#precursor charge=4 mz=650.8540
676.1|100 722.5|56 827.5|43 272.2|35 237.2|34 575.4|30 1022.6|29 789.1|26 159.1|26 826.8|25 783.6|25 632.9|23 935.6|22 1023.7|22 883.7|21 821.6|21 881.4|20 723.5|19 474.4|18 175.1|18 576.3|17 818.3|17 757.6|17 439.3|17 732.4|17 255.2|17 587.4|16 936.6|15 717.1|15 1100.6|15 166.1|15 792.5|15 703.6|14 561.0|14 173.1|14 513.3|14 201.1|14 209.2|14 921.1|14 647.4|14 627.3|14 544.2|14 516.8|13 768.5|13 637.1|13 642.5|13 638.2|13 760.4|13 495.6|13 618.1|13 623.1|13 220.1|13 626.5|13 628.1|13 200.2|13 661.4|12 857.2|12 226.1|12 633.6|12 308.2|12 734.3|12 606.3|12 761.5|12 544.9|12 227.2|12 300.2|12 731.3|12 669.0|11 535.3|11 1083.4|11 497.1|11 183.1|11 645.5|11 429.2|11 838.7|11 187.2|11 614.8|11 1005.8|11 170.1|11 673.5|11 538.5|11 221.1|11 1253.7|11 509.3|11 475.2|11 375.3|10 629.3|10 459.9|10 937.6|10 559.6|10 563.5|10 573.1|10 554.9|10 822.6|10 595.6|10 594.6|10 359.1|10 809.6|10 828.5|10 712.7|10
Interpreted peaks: y(1) +R = 175.1, y(3) +VT = 375.3, y(4) +V = 474.4, y(5) +T = 575.4, y(6) +F = 722.5, y(7) +V = 821.6, y(8) +N = 935.6, y(9) +S = 1022.6, y(14) 2+ = 792.5, y(15) 2+ +E = 857.2, y(16) 2+ +K = 921.1, b(2) +VH = 237.2, b(3) +A = 308.2, b(7) = 647.4, b(8) +L = 760.4, b(10) 2+ +KE = 509.3, b(11) 2+ +A = 544.9, b(13) 2+ +FT = 669.0, b(19) 3+ = 676.1, a(2) = 209.2, y(6) iso1 = 723.5, y(7) iso1 = 822.6, y(8) iso1 = 936.6, y(9) iso1 = 1023.7
Call: VHAQGPGLKEAFTNKSNVFTVVTR
How sure: near certain
Modifications: none | Formula: C116H186N34O34 | Mass error: -0.1 ppm | Intensity explained: 33% | Bond coverage: 16 of 23 | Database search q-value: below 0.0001 | Species: Mus musculus | Neutral mass: 2599.387 Da

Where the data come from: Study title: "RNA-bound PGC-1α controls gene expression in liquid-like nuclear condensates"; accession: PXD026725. organism=Mus musculus. Cleavage enzyme: trypsin. Fragment masses are of low resolution, good to about 0.5 m/z.